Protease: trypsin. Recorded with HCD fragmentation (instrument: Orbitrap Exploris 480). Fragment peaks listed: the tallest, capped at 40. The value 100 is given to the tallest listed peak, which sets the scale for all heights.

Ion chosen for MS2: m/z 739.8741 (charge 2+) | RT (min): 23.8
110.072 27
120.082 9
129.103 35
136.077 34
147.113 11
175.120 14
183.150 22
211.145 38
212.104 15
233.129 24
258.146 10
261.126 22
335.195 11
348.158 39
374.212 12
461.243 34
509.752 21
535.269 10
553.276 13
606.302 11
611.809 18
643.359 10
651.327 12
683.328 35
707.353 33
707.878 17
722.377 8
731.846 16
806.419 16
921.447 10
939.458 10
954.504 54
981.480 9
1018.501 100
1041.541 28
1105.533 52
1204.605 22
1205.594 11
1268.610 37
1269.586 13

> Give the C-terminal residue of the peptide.
R (arginine).

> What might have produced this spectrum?
LPYSPDVTAAM(ox)AAR, probability 99%

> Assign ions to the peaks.
136.077: Y immonium | 175.120: y1 | 183.150: a2 | 211.145: b2 | 233.129: PY-CO internal | 261.126: PY internal | 348.158: PYS internal | 374.212: b3 | 461.243: b4 | 509.752: y10 2+ | 535.269: y5 | 553.276: y11 2+ | 606.302: y6 | 651.327: y13-CH4SO 2+ | 683.328: y13 2+ | 707.353: y7 | 806.419: y8 | 921.447: y9 | 954.504: y10-CH4SO | 1018.501: y10 | 1041.541: y11-CH4SO | 1105.533: y11 | 1204.605: y12-CH4SO | 1268.610: y12

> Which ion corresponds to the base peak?
The peak at m/z 1018.501 is the ion y10, which here means the last 10 residues (PDVTAAMAAR), charge 1+.

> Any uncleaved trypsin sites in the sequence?
Missed cleavages: none.

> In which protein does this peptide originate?
(4Fe-4S)-binding protein (C3Y92_04245, A0A4V0YQJ2, Solidesulfovibrio carbinolicus), residues 250 to 263.